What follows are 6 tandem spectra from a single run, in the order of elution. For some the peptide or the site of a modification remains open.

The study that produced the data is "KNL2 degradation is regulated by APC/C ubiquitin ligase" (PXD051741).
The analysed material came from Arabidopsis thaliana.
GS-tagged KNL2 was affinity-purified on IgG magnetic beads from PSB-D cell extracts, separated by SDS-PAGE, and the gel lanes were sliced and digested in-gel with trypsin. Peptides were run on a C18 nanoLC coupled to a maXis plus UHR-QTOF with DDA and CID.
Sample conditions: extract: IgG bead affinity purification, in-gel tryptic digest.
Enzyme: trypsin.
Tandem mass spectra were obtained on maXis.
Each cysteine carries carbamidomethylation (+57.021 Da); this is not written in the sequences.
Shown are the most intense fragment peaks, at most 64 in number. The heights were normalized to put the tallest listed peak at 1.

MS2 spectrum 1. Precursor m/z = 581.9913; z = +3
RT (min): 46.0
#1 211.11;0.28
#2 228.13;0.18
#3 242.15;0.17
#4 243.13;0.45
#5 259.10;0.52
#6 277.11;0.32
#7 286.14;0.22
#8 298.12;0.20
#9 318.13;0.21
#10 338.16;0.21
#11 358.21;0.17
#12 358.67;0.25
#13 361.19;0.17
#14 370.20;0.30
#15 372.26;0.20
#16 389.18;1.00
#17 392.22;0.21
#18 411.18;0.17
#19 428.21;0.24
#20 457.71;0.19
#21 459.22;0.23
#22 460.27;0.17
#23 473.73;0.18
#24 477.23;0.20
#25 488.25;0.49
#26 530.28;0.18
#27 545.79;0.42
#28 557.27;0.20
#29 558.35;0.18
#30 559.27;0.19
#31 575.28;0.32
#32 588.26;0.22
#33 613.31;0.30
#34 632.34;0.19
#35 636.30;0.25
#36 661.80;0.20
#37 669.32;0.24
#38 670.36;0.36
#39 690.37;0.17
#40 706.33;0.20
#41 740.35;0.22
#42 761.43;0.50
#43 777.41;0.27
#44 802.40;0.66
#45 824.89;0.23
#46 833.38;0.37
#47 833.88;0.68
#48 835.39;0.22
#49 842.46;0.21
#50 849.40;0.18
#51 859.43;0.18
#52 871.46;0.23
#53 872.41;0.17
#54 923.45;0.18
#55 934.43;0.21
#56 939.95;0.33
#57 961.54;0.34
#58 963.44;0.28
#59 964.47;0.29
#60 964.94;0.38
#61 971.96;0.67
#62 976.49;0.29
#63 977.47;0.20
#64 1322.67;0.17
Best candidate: LELQEGISIFNQKPK
Match confidence: highly likely, 90%
Peak labels:
#1 211.11;0.28 = unknown
#2 228.13;0.18 = unknown
#3 242.15;0.17 = y4-NH3 2+
#4 243.13;0.45 = b2
#5 259.10;0.52 = unknown
#6 277.11;0.32 = unknown
#7 286.14;0.22 = unknown
#8 298.12;0.20 = unknown
#9 318.13;0.21 = unknown
#10 338.16;0.21 = unknown
#11 358.21;0.17 = unknown
#12 358.67;0.25 = unknown
#13 361.19;0.17 = unknown
#14 370.20;0.30 = unknown
#15 372.26;0.20 = y3
#16 389.18;1.00 = unknown
#17 392.22;0.21 = unknown
#18 411.18;0.17 = unknown
#19 428.21;0.24 = unknown
#20 457.71;0.19 = unknown
#21 459.22;0.23 = unknown
#22 460.27;0.17 = unknown
#23 473.73;0.18 = unknown
#24 477.23;0.20 = unknown
#25 488.25;0.49 = unknown
#26 530.28;0.18 = unknown
#27 545.79;0.42 = unknown
#28 557.27;0.20 = unknown
#29 558.35;0.18 = unknown
#30 559.27;0.19 = unknown
#31 575.28;0.32 = unknown
#32 588.26;0.22 = unknown
#33 613.31;0.30 = b5
#34 632.34;0.19 = unknown
#35 636.30;0.25 = unknown
#36 661.80;0.20 = unknown
#37 669.32;0.24 = unknown
#38 670.36;0.36 = unknown
#39 690.37;0.17 = unknown
#40 706.33;0.20 = unknown
#41 740.35;0.22 = unknown
#42 761.43;0.50 = y6
#43 777.41;0.27 = unknown
#44 802.40;0.66 = unknown
#45 824.89;0.23 = unknown
#46 833.38;0.37 = unknown
#47 833.88;0.68 = unknown
#48 835.39;0.22 = unknown
#49 842.46;0.21 = unknown
#50 849.40;0.18 = unknown
#51 859.43;0.18 = unknown
#52 871.46;0.23 = unknown
#53 872.41;0.17 = unknown
#54 923.45;0.18 = unknown
#55 934.43;0.21 = unknown
#56 939.95;0.33 = unknown
#57 961.54;0.34 = y8
#58 963.44;0.28 = unknown
#59 964.47;0.29 = unknown
#60 964.94;0.38 = unknown
#61 971.96;0.67 = unknown
#62 976.49;0.29 = unknown
#63 977.47;0.20 = unknown
#64 1322.67;0.17 = unknown

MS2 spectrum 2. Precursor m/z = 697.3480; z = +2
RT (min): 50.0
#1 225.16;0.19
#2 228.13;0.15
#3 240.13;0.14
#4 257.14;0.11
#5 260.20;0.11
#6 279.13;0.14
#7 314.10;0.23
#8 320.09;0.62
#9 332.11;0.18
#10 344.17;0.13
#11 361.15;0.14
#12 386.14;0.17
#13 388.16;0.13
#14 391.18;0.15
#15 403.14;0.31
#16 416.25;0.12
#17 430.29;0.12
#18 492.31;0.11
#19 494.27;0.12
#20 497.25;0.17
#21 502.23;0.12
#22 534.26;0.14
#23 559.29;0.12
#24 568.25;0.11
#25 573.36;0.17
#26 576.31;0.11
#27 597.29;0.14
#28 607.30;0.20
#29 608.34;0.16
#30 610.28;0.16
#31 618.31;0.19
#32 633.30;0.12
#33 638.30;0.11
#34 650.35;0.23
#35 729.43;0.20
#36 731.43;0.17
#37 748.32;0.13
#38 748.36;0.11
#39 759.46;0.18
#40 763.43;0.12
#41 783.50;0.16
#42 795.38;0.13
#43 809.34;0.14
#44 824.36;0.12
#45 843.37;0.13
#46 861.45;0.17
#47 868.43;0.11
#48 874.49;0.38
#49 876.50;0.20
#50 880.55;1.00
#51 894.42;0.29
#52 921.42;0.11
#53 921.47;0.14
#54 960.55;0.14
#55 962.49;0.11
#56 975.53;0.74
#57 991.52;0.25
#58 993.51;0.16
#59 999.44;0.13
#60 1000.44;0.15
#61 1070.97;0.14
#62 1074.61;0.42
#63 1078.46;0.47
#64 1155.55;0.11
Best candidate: DGM[Oxidation]VTDSVAEILK
Match confidence: almost certain, 99%
Peak labels:
#1 225.16;0.19 = unknown
#2 228.13;0.15 = unknown
#3 240.13;0.14 = unknown
#4 257.14;0.11 = unknown
#5 260.20;0.11 = y2
#6 279.13;0.14 = unknown
#7 314.10;0.23 = unknown
#8 320.09;0.62 = b3
#9 332.11;0.18 = unknown
#10 344.17;0.13 = unknown
#11 361.15;0.14 = unknown
#12 386.14;0.17 = unknown
#13 388.16;0.13 = unknown
#14 391.18;0.15 = unknown
#15 403.14;0.31 = unknown
#16 416.25;0.12 = unknown
#17 430.29;0.12 = unknown
#18 492.31;0.11 = unknown
#19 494.27;0.12 = unknown
#20 497.25;0.17 = unknown
#21 502.23;0.12 = unknown
#22 534.26;0.14 = unknown
#23 559.29;0.12 = unknown
#24 568.25;0.11 = unknown
#25 573.36;0.17 = y5
#26 576.31;0.11 = unknown
#27 597.29;0.14 = unknown
#28 607.30;0.20 = unknown
#29 608.34;0.16 = unknown
#30 610.28;0.16 = unknown
#31 618.31;0.19 = unknown
#32 633.30;0.12 = unknown
#33 638.30;0.11 = unknown
#34 650.35;0.23 = unknown
#35 729.43;0.20 = unknown
#36 731.43;0.17 = unknown
#37 748.32;0.13 = unknown
#38 748.36;0.11 = unknown
#39 759.46;0.18 = y7
#40 763.43;0.12 = unknown
#41 783.50;0.16 = unknown
#42 795.38;0.13 = unknown
#43 809.34;0.14 = unknown
#44 824.36;0.12 = unknown
#45 843.37;0.13 = unknown
#46 861.45;0.17 = unknown
#47 868.43;0.11 = unknown
#48 874.49;0.38 = y8
#49 876.50;0.20 = unknown
#50 880.55;1.00 = unknown
#51 894.42;0.29 = unknown
#52 921.42;0.11 = unknown
#53 921.47;0.14 = unknown
#54 960.55;0.14 = unknown
#55 962.49;0.11 = unknown
#56 975.53;0.74 = y9
#57 991.52;0.25 = unknown
#58 993.51;0.16 = unknown
#59 999.44;0.13 = unknown
#60 1000.44;0.15 = unknown
#61 1070.97;0.14 = unknown
#62 1074.61;0.42 = y10
#63 1078.46;0.47 = unknown
#64 1155.55;0.11 = unknown

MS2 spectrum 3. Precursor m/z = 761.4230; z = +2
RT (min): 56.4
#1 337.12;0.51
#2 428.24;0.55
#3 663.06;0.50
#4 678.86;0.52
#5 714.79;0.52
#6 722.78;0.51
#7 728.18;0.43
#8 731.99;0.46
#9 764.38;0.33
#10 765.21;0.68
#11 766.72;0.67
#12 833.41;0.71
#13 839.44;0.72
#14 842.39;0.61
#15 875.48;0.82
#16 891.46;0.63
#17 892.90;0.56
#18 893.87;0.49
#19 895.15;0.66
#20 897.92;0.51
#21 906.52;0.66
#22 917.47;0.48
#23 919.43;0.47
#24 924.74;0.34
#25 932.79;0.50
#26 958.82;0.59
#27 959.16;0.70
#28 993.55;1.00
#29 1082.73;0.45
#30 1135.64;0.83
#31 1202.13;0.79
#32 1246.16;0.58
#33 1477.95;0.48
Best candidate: VTSVAASPGFIFLGR
Match confidence: highly likely, 90%
Peak labels:
#1 337.12;0.51 = unknown
#2 428.24;0.55 = unknown
#3 663.06;0.50 = unknown
#4 678.86;0.52 = unknown
#5 714.79;0.52 = unknown
#6 722.78;0.51 = unknown
#7 728.18;0.43 = unknown
#8 731.99;0.46 = unknown
#9 764.38;0.33 = unknown
#10 765.21;0.68 = unknown
#11 766.72;0.67 = unknown
#12 833.41;0.71 = unknown
#13 839.44;0.72 = unknown
#14 842.39;0.61 = unknown
#15 875.48;0.82 = unknown
#16 891.46;0.63 = unknown
#17 892.90;0.56 = unknown
#18 893.87;0.49 = unknown
#19 895.15;0.66 = unknown
#20 897.92;0.51 = unknown
#21 906.52;0.66 = y8
#22 917.47;0.48 = b10
#23 919.43;0.47 = unknown
#24 924.74;0.34 = unknown
#25 932.79;0.50 = unknown
#26 958.82;0.59 = unknown
#27 959.16;0.70 = unknown
#28 993.55;1.00 = y9
#29 1082.73;0.45 = unknown
#30 1135.64;0.83 = y11
#31 1202.13;0.79 = unknown
#32 1246.16;0.58 = unknown
#33 1477.95;0.48 = unknown

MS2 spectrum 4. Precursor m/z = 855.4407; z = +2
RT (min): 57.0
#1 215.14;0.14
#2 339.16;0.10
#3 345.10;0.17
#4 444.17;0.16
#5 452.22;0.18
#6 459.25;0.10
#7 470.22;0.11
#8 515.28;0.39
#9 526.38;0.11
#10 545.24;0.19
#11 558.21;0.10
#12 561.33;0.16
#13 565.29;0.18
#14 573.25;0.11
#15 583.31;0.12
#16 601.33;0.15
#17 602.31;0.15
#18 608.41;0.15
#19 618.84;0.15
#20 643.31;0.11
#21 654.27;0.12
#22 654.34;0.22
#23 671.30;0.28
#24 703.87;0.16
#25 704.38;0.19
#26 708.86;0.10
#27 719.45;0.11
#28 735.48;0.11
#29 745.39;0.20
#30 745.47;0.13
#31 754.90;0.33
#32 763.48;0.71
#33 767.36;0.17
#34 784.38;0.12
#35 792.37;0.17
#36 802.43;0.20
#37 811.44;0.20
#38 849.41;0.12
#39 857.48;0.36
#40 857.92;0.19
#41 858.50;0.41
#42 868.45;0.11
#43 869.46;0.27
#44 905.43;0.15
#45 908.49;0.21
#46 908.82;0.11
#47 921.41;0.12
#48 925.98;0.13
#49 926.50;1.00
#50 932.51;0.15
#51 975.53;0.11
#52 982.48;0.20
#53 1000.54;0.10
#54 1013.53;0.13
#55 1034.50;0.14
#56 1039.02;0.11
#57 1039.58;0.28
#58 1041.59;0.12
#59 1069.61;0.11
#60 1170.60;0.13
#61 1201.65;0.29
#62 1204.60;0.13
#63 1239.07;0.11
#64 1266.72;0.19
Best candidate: NDDVNILPLDALQNR
Match confidence: highly likely, 90%
Peak labels:
#1 215.14;0.14 = unknown
#2 339.16;0.10 = unknown
#3 345.10;0.17 = b3
#4 444.17;0.16 = b4
#5 452.22;0.18 = unknown
#6 459.25;0.10 = unknown
#7 470.22;0.11 = unknown
#8 515.28;0.39 = unknown
#9 526.38;0.11 = unknown
#10 545.24;0.19 = unknown
#11 558.21;0.10 = b5
#12 561.33;0.16 = unknown
#13 565.29;0.18 = unknown
#14 573.25;0.11 = unknown
#15 583.31;0.12 = unknown
#16 601.33;0.15 = y5
#17 602.31;0.15 = unknown
#18 608.41;0.15 = unknown
#19 618.84;0.15 = unknown
#20 643.31;0.11 = unknown
#21 654.27;0.12 = b6-NH3
#22 654.34;0.22 = unknown
#23 671.30;0.28 = b6
#24 703.87;0.16 = unknown
#25 704.38;0.19 = unknown
#26 708.86;0.10 = unknown
#27 719.45;0.11 = unknown
#28 735.48;0.11 = unknown
#29 745.39;0.20 = unknown
#30 745.47;0.13 = unknown
#31 754.90;0.33 = unknown
#32 763.48;0.71 = unknown
#33 767.36;0.17 = b7-NH3
#34 784.38;0.12 = b7
#35 792.37;0.17 = unknown
#36 802.43;0.20 = unknown
#37 811.44;0.20 = y7-H2O
#38 849.41;0.12 = unknown
#39 857.48;0.36 = unknown
#40 857.92;0.19 = unknown
#41 858.50;0.41 = unknown
#42 868.45;0.11 = unknown
#43 869.46;0.27 = unknown
#44 905.43;0.15 = unknown
#45 908.49;0.21 = y8-H2O
#46 908.82;0.11 = unknown
#47 921.41;0.12 = unknown
#48 925.98;0.13 = unknown
#49 926.50;1.00 = y8
#50 932.51;0.15 = unknown
#51 975.53;0.11 = unknown
#52 982.48;0.20 = unknown
#53 1000.54;0.10 = unknown
#54 1013.53;0.13 = unknown
#55 1034.50;0.14 = unknown
#56 1039.02;0.11 = unknown
#57 1039.58;0.28 = y9
#58 1041.59;0.12 = unknown
#59 1069.61;0.11 = unknown
#60 1170.60;0.13 = unknown
#61 1201.65;0.29 = unknown
#62 1204.60;0.13 = unknown
#63 1239.07;0.11 = unknown
#64 1266.72;0.19 = y11

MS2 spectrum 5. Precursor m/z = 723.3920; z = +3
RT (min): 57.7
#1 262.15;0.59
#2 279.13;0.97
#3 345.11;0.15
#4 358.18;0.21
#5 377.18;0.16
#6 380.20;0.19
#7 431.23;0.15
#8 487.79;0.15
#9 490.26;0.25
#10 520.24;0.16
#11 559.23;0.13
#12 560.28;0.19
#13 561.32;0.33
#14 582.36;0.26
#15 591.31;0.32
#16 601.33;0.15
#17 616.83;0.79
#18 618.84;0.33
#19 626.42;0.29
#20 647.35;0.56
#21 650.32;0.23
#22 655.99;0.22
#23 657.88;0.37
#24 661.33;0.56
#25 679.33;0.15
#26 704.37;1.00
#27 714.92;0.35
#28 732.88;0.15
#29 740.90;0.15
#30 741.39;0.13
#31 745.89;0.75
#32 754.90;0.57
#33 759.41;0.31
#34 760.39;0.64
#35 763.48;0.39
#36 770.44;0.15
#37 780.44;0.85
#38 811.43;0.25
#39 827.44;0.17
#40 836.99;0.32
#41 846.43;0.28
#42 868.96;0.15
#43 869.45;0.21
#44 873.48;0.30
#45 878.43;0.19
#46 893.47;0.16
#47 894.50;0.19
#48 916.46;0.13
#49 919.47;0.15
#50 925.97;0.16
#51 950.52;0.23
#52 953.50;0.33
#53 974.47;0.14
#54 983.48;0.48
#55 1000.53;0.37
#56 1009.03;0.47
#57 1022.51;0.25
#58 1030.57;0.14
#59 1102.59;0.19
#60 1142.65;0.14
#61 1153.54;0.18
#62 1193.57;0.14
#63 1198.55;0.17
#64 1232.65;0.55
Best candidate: QLQVIDQQITQLVTEQQR
Match confidence: highly likely, 90%
Peak labels:
#1 262.15;0.59 = unknown
#2 279.13;0.97 = unknown
#3 345.11;0.15 = unknown
#4 358.18;0.21 = unknown
#5 377.18;0.16 = unknown
#6 380.20;0.19 = unknown
#7 431.23;0.15 = y3
#8 487.79;0.15 = unknown
#9 490.26;0.25 = unknown
#10 520.24;0.16 = unknown
#11 559.23;0.13 = unknown
#12 560.28;0.19 = y4
#13 561.32;0.33 = unknown
#14 582.36;0.26 = b5
#15 591.31;0.32 = unknown
#16 601.33;0.15 = unknown
#17 616.83;0.79 = unknown
#18 618.84;0.33 = unknown
#19 626.42;0.29 = unknown
#20 647.35;0.56 = unknown
#21 650.32;0.23 = unknown
#22 655.99;0.22 = unknown
#23 657.88;0.37 = unknown
#24 661.33;0.56 = y5
#25 679.33;0.15 = unknown
#26 704.37;1.00 = unknown
#27 714.92;0.35 = unknown
#28 732.88;0.15 = unknown
#29 740.90;0.15 = unknown
#30 741.39;0.13 = unknown
#31 745.89;0.75 = unknown
#32 754.90;0.57 = unknown
#33 759.41;0.31 = unknown
#34 760.39;0.64 = y6
#35 763.48;0.39 = unknown
#36 770.44;0.15 = unknown
#37 780.44;0.85 = unknown
#38 811.43;0.25 = unknown
#39 827.44;0.17 = unknown
#40 836.99;0.32 = unknown
#41 846.43;0.28 = unknown
#42 868.96;0.15 = unknown
#43 869.45;0.21 = unknown
#44 873.48;0.30 = y7
#45 878.43;0.19 = unknown
#46 893.47;0.16 = unknown
#47 894.50;0.19 = unknown
#48 916.46;0.13 = unknown
#49 919.47;0.15 = unknown
#50 925.97;0.16 = unknown
#51 950.52;0.23 = unknown
#52 953.50;0.33 = b8
#53 974.47;0.14 = unknown
#54 983.48;0.48 = unknown
#55 1000.53;0.37 = unknown
#56 1009.03;0.47 = unknown
#57 1022.51;0.25 = unknown
#58 1030.57;0.14 = unknown
#59 1102.59;0.19 = y9
#60 1142.65;0.14 = unknown
#61 1153.54;0.18 = unknown
#62 1193.57;0.14 = unknown
#63 1198.55;0.17 = unknown
#64 1232.65;0.55 = unknown

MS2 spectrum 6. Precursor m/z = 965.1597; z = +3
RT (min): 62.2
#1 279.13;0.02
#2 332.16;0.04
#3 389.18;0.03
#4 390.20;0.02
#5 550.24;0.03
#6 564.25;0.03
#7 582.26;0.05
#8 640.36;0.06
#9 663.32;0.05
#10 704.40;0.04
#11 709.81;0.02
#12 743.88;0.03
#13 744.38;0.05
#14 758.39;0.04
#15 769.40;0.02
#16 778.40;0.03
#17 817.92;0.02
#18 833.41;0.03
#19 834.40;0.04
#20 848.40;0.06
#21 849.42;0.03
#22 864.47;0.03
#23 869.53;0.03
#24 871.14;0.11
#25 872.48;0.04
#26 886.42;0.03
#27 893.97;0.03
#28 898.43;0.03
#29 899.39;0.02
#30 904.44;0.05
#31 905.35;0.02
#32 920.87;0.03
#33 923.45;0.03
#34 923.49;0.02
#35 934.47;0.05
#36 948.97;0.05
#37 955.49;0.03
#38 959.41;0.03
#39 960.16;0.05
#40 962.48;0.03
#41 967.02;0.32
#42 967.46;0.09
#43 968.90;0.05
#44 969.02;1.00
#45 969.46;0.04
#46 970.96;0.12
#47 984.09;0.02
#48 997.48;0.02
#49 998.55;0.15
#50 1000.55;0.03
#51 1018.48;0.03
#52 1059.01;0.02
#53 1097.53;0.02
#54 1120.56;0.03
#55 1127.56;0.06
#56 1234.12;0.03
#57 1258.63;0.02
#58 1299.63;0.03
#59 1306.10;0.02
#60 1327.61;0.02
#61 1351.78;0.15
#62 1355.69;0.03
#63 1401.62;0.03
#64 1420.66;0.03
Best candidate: AILENVIFVHQDESNWPLQDPSTLK
Match confidence: about even, 60%
Peak labels:
#1 279.13;0.02 = unknown
#2 332.16;0.04 = unknown
#3 389.18;0.03 = unknown
#4 390.20;0.02 = unknown
#5 550.24;0.03 = unknown
#6 564.25;0.03 = unknown
#7 582.26;0.05 = unknown
#8 640.36;0.06 = b6
#9 663.32;0.05 = unknown
#10 704.40;0.04 = unknown
#11 709.81;0.02 = unknown
#12 743.88;0.03 = unknown
#13 744.38;0.05 = unknown
#14 758.39;0.04 = unknown
#15 769.40;0.02 = unknown
#16 778.40;0.03 = unknown
#17 817.92;0.02 = unknown
#18 833.41;0.03 = unknown
#19 834.40;0.04 = unknown
#20 848.40;0.06 = unknown
#21 849.42;0.03 = unknown
#22 864.47;0.03 = unknown
#23 869.53;0.03 = unknown
#24 871.14;0.11 = unknown
#25 872.48;0.04 = unknown
#26 886.42;0.03 = unknown
#27 893.97;0.03 = unknown
#28 898.43;0.03 = unknown
#29 899.39;0.02 = unknown
#30 904.44;0.05 = unknown
#31 905.35;0.02 = unknown
#32 920.87;0.03 = unknown
#33 923.45;0.03 = unknown
#34 923.49;0.02 = unknown
#35 934.47;0.05 = unknown
#36 948.97;0.05 = unknown
#37 955.49;0.03 = unknown
#38 959.41;0.03 = unknown
#39 960.16;0.05 = unknown
#40 962.48;0.03 = unknown
#41 967.02;0.32 = unknown
#42 967.46;0.09 = unknown
#43 968.90;0.05 = unknown
#44 969.02;1.00 = unknown
#45 969.46;0.04 = unknown
#46 970.96;0.12 = unknown
#47 984.09;0.02 = unknown
#48 997.48;0.02 = y17 2+
#49 998.55;0.15 = y9
#50 1000.55;0.03 = unknown
#51 1018.48;0.03 = unknown
#52 1059.01;0.02 = unknown
#53 1097.53;0.02 = unknown
#54 1120.56;0.03 = unknown
#55 1127.56;0.06 = y19 2+
#56 1234.12;0.03 = y21 2+
#57 1258.63;0.02 = unknown
#58 1299.63;0.03 = unknown
#59 1306.10;0.02 = unknown
#60 1327.61;0.02 = unknown
#61 1351.78;0.15 = unknown
#62 1355.69;0.03 = unknown
#63 1401.62;0.03 = unknown
#64 1420.66;0.03 = unknown